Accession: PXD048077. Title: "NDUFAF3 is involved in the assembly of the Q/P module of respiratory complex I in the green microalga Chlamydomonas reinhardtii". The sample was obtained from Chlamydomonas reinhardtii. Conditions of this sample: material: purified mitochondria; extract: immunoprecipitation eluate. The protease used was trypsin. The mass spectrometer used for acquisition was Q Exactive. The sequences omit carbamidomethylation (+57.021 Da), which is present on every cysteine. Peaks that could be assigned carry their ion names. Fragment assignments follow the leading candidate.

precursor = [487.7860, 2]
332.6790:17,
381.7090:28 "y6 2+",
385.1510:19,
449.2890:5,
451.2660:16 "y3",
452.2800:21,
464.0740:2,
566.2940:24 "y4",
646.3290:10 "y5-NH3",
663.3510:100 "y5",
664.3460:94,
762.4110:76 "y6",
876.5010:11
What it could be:
#1 VLVPDLYR (confidence 99%)
Mods: none
Chemical formula: C46H75N11O12
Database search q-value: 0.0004
Protein: Dienelactone hydrolase domain-containing protein (CHLRE_06g258600v5, A0A2K3DMK7)
Organism: Chlamydomonas reinhardtii